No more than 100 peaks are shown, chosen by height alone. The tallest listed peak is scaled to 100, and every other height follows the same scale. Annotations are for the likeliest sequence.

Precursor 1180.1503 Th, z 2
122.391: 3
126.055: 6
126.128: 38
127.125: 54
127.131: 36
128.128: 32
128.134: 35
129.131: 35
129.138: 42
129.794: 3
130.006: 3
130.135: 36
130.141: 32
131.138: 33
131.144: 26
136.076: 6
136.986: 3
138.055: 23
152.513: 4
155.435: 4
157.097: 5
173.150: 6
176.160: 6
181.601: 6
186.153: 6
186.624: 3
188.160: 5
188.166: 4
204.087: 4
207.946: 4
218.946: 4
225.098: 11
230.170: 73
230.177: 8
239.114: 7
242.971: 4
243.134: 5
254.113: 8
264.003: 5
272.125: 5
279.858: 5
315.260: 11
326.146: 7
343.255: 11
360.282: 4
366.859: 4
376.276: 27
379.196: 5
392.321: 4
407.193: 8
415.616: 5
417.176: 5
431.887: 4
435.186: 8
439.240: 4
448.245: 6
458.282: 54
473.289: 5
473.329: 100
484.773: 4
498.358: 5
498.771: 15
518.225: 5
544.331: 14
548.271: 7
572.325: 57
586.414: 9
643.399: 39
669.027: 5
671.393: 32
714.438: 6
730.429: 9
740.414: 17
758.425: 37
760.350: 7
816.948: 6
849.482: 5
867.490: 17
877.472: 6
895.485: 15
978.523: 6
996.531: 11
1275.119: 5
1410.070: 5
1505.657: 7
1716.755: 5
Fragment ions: 376.276 [y1+ +K(+229.16)], 473.329 [y2+ +P], 586.414 [y3+ +L], 343.255 [b1+ +(+229.16)-L], 458.282 [b2+ +D], 572.325 [b3+ +N], 671.393 [b4+ +V], 758.425 [b5+ +S], 895.485 [b6+ +H], 996.531 [b7+ +T], 740.414 [b5-H2O+], 877.472 [b6-H2O+], 978.523 [b7-H2O+], 315.260 [a1+], 544.331 [a3+], 643.399 [a4+], 730.429 [a5+], 867.490 [a6+], 225.098 [internal-SH], 239.114 [internal-HT], 243.134 [internal-IE], 254.113 [internal-PSS-H2O], 272.125 [internal-PSS], 326.146 [internal-SHT], 435.186 [internal-PSSY], 548.271 [internal-PSSYI], 136.076 [Y immonium], 230.170 [tag ion], 126.128 [tag reporter], 127.125 [tag reporter], 127.131 [tag reporter], 128.128 [tag reporter], 128.134 [tag reporter], 129.131 [tag reporter], 129.138 [tag reporter], 130.135 [tag reporter], 130.141 [tag reporter], 131.138 [tag reporter], 131.144 [tag reporter]
Sequence: (+229.16)-LDNVSHTPSSYIETLPK(+229.16) [99%]
Precursor mass error: +1.0 ppm; Cleavages seen: 10 of 16; Precursor neutral mass: 2358.286 Da

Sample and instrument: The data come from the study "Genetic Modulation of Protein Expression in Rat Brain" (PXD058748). The sample was prepared from Rattus norvegicus. Recorded for this sample: material: whole brain. The protein sample was treated with trypsin for digestion. Mass spectrometer: Orbitrap Fusion. Fragmentation method: HCD.